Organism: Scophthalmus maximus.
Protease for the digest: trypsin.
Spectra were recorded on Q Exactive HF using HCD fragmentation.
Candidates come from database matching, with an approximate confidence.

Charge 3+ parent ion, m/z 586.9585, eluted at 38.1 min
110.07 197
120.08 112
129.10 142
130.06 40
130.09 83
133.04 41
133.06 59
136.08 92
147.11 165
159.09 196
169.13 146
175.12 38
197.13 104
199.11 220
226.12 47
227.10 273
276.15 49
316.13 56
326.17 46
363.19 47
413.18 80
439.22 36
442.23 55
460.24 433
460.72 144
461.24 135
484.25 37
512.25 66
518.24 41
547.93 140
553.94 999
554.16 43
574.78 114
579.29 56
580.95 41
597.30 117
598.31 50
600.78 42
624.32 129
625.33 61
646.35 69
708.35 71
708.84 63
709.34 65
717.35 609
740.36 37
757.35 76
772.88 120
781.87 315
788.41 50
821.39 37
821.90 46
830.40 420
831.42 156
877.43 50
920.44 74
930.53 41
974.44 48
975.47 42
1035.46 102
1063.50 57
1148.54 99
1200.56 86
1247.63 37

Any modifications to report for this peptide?
Nope.

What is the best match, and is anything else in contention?
VPEWVLDHWHPSEK - very high, 99%

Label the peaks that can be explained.
553.94 y13³⁺, 717.35 y11²⁺, 460.24 y4, 830.40 y13²⁺, 781.87 y12²⁺, 227.10 int. PE, 199.11 int. PE-CO, 110.07 immonium H, 159.09 immonium W, 147.11 y1, 169.13 a2, 460.72 y7²⁺, 129.10 y1-H2O, 624.32 y10²⁺, 772.88 y12-H2O²⁺, 597.30 y5, 574.78 y9²⁺, 197.13 b2, 1035.46 y8, 1148.54 y9, 130.09 y1-NH3, 413.18 int. PEW, 920.44 y7, 708.35 y11-H2O²⁺, 512.25 b4, 709.34 y11-NH3²⁺+i, 708.84 y11-NH3²⁺, 316.13 int. EW, 579.29 y5-H2O, 442.23 y4-H2O, 276.15 y2, 363.19 y3, 821.90 y13-H2O²⁺+i, 326.17 b3, 518.24 y8²⁺, 580.95 p-H2O³⁺, 484.25 a4, 1247.63 y10, 821.39 y13-H2O²⁺, 740.36 int. PEWVLD